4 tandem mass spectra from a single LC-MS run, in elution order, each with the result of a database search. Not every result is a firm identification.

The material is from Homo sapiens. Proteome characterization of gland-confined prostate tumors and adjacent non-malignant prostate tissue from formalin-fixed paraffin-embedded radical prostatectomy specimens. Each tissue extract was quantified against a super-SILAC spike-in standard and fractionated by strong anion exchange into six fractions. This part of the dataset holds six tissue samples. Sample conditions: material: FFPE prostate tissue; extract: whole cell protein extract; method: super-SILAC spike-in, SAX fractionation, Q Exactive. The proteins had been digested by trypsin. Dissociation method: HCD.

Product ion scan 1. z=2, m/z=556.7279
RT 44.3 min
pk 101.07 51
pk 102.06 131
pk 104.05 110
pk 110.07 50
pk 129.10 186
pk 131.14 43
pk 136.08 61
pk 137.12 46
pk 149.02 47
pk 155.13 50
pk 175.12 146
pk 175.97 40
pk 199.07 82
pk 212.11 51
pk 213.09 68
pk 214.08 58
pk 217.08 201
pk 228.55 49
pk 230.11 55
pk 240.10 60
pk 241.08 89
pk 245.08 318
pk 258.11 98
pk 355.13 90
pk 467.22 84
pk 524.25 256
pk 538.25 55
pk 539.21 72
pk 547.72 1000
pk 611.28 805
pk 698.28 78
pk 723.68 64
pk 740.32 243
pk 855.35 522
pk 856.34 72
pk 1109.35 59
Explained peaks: parent-H2O++ (547.72), y5 (611.28), y7 (855.35), int. EN(deam) (245.08), y4 (524.25), y6 (740.32), int. ES (217.08), y1 (175.12), immonium E (102.06), b2 (258.11), b3-H2O (355.13), b2-NH3 (241.08), y3 (467.22), immonium Y (136.08), b2-H2O (240.10), a2 (230.11), a1 (101.07)
Hits:
#1 QEN(deam)ESGYER (almost certain)
Formula: C44H65N13O21 | Theoretical neutral mass: 1111.4418 Da | Intensity explained: 77% | Protein match: Heterogeneous nuclear ribonucleoprotein U-like protein 1 (HNRNPUL1, Q9BUJ2) | Residues whose order the peaks leave open: Q1-E2, Y7-E8

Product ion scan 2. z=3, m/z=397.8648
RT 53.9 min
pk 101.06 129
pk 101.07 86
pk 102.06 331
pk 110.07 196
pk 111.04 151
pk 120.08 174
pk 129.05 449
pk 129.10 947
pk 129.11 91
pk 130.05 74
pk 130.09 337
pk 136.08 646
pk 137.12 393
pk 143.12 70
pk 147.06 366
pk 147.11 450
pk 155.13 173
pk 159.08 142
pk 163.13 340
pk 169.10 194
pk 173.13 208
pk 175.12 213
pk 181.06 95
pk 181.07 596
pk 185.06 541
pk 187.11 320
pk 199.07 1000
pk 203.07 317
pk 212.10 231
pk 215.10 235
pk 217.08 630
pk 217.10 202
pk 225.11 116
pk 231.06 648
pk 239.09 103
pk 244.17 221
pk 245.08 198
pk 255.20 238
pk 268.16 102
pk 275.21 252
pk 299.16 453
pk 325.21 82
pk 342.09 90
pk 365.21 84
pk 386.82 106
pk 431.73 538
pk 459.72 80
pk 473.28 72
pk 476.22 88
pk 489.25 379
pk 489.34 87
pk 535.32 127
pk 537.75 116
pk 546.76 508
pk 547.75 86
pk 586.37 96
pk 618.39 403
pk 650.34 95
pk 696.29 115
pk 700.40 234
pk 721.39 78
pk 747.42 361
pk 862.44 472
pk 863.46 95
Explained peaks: y1-H2O (129.10), y7++ (431.73), y9++ (546.76), y7 (862.44), y1 (147.11), y5 (618.39), y8++ (489.25), y6 (747.42), y1-NH3 (130.09), immonium E (102.06), a2 (187.11), y2 (275.21), b2 (215.10), y9-H2O++ (537.75), y4 (489.34), y6-H2O++ (365.21)
Hits:
#1 VDDN(deam)EETIKK (almost certain)
Formula: C49H82N12O22 | Theoretical neutral mass: 1190.5667 Da | Intensity explained: 34% | Protein match: Adenylate kinase isoenzyme 1 (AK1, P00568) | Residues whose order the peaks leave open: T7-I8

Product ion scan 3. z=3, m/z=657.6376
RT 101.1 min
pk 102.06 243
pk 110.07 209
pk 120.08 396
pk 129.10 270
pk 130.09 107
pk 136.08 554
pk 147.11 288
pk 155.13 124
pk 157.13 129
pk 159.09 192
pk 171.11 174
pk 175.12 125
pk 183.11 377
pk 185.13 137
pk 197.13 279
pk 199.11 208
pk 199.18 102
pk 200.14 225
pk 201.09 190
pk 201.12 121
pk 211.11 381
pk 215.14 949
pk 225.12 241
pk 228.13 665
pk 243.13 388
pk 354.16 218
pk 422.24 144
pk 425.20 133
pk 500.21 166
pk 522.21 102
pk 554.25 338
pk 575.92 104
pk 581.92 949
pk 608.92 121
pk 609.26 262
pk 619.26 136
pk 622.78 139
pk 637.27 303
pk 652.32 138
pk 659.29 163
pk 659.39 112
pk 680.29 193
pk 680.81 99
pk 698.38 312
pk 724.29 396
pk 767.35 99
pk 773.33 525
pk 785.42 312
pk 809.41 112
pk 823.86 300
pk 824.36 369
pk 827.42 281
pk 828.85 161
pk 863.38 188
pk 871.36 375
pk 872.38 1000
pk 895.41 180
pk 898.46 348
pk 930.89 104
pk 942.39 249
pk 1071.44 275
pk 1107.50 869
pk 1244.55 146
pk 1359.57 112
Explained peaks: y15++ (872.38), y15+++ (581.92), y10 (1107.50), b2 (228.13), y13++ (773.33), immonium F (120.08), b2-NH3 (211.11), y14++ 13C (824.36), y10++ (554.25), int. PTWN(deam)H (637.27), y14++ (823.86), y1 (147.11), y1-H2O (129.10), immonium E (102.06), a2 (200.14), immonium H (110.07), y12++ (680.29), immonium W (159.09), y15-H2O++ (863.38), int. PTWN(deam) (500.21), y11 (1244.55), y4 (422.24), y11++ (622.78), y6 (652.32), y12 (1359.57), y1-NH3 (130.09)
Hits:
#1 LNPTWN(deam)HPDQDTEAGFK (almost certain)
Formula: C87H123N23O30 | Theoretical neutral mass: 1969.8806 Da | Intensity explained: 50% | Protein match: MYG1 exonuclease (MYG1, Q9HB07) | Residues whose order the peaks leave open: L1-N2, P8-D11, T12-E13, A14-F16

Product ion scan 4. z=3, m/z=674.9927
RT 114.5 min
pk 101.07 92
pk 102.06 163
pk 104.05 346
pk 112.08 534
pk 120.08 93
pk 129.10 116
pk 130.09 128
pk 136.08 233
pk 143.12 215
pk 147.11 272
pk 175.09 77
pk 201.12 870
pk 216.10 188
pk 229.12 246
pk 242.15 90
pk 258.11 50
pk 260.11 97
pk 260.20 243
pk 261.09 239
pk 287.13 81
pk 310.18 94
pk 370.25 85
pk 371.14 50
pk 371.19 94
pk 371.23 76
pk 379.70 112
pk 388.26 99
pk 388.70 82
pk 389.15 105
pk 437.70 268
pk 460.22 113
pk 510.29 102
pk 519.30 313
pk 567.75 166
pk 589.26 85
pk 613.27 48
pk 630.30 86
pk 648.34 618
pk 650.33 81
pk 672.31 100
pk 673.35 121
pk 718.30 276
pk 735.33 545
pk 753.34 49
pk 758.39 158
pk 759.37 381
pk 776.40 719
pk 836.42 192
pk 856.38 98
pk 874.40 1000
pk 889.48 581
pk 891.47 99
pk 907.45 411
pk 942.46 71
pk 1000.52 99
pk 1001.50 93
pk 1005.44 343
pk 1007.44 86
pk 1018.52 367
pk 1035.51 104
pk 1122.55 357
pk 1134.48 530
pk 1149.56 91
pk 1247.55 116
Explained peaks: b7 (874.40), y6 (776.40), y5 (648.34), y7 (889.48), b9 (1134.48), y6-NH3 (759.37), y8 (1018.52), immonium M (104.05), b8 (1005.44), y4 (519.30), y1 (147.11), b7++ (437.70), y2 (260.20), int. ME (261.09), b9++ (567.75), immonium E (102.06), y6-H2O (758.39), y1-NH3 (130.09), y1-H2O (129.10), b10 (1247.55), y6-H2O++ (379.70), int. QEM (389.15), y8-H2O (1000.52), y3 (388.26), b7-H2O (856.38), int. MQ (260.11), int. ELQ (371.19), y8-NH3 (1001.50), immonium Q (101.07), y9 (1149.56), int. LQ (242.15), y3-H2O (370.25), y6++ (388.70), y3-NH3 (371.23), int. QEM-H2O (371.14), int. QE (258.11)
Hits:
#1 (ac)-AMKDEEKMELQEMQLK (about even)
#2 (ac)-AMKDEEKMEIQEMQLK (about even)
These differ only by I and L, which have the same mass.